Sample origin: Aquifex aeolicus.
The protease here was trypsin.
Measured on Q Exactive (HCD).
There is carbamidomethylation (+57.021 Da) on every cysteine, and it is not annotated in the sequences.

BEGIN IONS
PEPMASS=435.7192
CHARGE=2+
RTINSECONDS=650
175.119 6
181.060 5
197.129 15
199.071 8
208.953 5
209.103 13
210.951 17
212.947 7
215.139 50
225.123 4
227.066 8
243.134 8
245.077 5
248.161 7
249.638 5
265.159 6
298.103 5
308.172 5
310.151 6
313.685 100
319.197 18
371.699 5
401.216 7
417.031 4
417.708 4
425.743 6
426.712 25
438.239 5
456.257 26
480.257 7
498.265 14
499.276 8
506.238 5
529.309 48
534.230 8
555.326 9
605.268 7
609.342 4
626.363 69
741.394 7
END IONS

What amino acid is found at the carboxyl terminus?
Lysine, written K.

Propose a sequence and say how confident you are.
1. EDAVHATK, 99%

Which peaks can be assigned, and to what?
internal HA = 209.103, b2-H2O = 227.066, b2 = 245.077, y2 = 248.161, b3-H2O = 298.103, internal AVH = 308.172, internal HAT = 310.151, y6++ = 313.685, y3 = 319.197, parent-H2O++ = 426.712, y4 = 456.257, b5-H2O = 534.230, y5 = 555.326, b6-H2O = 605.268, y6-NH3 = 609.342, y6 = 626.363, y7 = 741.394

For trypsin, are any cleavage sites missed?
Missed sites: 0.

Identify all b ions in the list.
b2.

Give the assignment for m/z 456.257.
You are looking at y4 at m/z 456.257, which corresponds to the last 4 residues (HATK), charge 1+.

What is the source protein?
Chaperonin GroEL (groEL, O67943), residues 397 to 404.